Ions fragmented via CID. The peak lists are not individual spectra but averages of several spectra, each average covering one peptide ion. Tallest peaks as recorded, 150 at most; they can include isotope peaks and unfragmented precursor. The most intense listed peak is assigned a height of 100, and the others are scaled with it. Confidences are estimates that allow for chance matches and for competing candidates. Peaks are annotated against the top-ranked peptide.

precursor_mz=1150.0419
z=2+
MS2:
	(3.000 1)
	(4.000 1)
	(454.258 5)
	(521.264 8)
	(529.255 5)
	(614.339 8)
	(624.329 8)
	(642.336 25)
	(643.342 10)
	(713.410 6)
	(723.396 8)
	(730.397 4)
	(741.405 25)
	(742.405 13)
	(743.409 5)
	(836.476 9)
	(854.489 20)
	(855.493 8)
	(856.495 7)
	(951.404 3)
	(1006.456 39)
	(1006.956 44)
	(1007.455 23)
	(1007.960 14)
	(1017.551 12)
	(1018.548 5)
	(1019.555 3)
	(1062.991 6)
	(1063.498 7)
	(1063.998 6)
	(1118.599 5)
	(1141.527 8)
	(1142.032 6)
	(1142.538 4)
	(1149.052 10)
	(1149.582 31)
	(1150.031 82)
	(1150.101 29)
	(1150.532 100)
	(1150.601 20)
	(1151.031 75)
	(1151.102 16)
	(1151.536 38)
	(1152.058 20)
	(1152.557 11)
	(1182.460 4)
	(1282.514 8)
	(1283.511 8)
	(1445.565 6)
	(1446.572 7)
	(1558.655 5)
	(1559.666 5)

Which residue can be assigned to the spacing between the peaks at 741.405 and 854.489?
It works out to 113.084, which fits leucine or isoleucine (L/I) (residue mass 113.084).

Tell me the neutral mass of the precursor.
2298.069 Da, obtained as 2 × (m/z − 1.00728).

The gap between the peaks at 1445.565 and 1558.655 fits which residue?
Subtraction gives 113.090, which matches the residue mass of leucine or isoleucine (L/I) (113.084).

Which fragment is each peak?
454.258: internal PSGIV, 521.264: y4, 529.255: b6, 614.339: a7, 624.329: b7-H2O, 642.336: b7, 643.342: b7 13C, 713.410: a8, 723.396: b8-H2O, 741.405: b8, 742.405: b8 13C, 743.409: b8 13C2, 836.476: b9-H2O, 854.489: b9, 855.493: b9 13C, 856.495: b9 13C2, 951.404: y7, 1006.456: y17++, 1006.956: y17++ 13C, 1007.455: y17++ 13C2, 1007.960: y17++ 13C3, 1017.551: b10, 1018.548: b10 13C, 1019.555: b10 13C2, 1062.991: y18++, 1063.498: y18++ 13C, 1063.998: y18++ 13C2, 1118.599: b11, 1141.527: p-NH3++, 1142.032: p-NH3++ 13C, 1142.538: p-NH3++ 13C2, 1150.031: p++, 1150.532: p++ 13C, 1151.031: p++ 13C2, 1151.536: p++ 13C3, 1282.514: y10, 1283.511: y10 13C, 1445.565: y11, 1446.572: y11 13C, 1558.655: y12, 1559.666: y12 13C

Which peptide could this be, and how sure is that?
SSLPSGIVLYTDDDEWSTWK (firm, 99%)

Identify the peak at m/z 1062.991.
m/z 1062.991 is assigned as y18++, that is, the last 18 residues (LPSGIVLYTDDDEWSTWK), charge 2+.

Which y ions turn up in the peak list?
y4, y7, y10, y11, y12, y17 and y18.